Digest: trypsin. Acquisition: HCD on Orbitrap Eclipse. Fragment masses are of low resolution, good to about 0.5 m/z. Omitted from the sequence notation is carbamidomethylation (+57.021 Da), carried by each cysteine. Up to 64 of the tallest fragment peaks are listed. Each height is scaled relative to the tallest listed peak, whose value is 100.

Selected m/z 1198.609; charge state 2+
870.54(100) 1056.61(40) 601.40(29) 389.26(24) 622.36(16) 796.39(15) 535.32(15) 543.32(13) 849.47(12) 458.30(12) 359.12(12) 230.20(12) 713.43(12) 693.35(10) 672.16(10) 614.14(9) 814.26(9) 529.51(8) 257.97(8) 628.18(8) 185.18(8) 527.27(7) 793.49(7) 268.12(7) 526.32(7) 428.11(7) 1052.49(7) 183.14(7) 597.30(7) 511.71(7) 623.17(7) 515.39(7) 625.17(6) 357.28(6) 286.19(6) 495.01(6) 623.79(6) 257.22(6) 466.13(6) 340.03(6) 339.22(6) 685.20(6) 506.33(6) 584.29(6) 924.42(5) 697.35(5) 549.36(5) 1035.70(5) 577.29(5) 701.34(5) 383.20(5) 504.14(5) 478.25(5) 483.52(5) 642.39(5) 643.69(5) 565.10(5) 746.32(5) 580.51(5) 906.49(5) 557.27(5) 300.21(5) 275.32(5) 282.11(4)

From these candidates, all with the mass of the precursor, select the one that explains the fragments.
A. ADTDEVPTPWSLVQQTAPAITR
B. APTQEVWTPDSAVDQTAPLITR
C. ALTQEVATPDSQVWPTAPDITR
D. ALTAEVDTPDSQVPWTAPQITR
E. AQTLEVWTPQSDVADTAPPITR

Answer: C

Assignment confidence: 99%
Marked peaks: y3 389.26; y5 601.40; y8 870.54; y9 1056.61; b2 185.18; b3 286.19; b5 543.32; b6 642.39; b7 713.43; y5-NH3 584.29; b3-H2O 268.12; b5-NH3 526.32; b8-H2O 796.39; a5 515.39